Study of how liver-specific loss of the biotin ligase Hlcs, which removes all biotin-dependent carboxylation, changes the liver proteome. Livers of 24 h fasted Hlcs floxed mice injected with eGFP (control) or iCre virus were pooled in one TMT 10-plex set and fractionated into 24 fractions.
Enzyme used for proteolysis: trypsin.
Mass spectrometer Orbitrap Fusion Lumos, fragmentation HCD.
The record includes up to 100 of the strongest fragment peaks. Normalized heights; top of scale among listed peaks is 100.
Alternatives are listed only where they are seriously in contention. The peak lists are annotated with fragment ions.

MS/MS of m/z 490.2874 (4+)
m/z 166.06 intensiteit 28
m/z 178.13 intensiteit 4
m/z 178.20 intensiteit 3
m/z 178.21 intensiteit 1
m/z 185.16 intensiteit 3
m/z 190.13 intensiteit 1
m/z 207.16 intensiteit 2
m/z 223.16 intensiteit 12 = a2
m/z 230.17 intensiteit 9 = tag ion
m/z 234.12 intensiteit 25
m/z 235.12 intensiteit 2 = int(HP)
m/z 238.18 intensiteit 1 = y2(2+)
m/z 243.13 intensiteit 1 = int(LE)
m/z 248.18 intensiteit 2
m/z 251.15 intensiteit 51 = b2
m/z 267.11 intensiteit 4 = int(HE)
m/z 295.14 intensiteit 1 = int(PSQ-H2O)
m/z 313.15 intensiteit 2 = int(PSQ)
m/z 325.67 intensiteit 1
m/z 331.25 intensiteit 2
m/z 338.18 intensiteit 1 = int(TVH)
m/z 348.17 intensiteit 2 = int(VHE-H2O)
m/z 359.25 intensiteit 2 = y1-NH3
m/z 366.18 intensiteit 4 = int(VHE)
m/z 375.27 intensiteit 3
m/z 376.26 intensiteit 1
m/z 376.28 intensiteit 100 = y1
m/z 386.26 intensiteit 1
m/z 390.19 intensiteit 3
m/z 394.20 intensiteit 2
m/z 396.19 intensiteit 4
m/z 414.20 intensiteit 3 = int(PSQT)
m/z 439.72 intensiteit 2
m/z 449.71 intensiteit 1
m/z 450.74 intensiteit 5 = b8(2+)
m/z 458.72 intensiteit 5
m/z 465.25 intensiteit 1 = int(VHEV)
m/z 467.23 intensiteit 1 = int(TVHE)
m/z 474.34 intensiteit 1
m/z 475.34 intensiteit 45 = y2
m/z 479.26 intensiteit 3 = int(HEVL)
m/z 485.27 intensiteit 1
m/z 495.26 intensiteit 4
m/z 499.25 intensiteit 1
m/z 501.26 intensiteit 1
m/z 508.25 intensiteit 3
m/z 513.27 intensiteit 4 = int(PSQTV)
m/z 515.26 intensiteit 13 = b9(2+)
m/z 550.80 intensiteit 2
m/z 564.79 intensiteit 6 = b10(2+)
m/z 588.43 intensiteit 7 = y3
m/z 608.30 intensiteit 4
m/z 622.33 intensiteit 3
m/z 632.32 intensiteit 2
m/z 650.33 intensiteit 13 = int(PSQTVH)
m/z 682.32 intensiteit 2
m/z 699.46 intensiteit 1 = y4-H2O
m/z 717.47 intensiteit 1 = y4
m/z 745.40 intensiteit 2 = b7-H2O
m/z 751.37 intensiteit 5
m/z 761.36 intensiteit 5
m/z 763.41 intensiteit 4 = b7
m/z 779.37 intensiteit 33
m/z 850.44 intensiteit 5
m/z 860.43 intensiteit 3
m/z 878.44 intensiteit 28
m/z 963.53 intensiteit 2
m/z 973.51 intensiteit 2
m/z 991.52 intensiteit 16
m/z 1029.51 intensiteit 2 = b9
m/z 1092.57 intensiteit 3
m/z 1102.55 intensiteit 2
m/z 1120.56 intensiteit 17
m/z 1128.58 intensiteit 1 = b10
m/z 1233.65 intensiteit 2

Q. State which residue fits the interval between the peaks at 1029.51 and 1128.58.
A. Difference 99.07, in line with valine (V) (residue mass 99.07).

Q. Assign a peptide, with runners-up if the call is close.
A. IHPSQTVHEVLELVK[TMT6plex]
ID confidence: 99%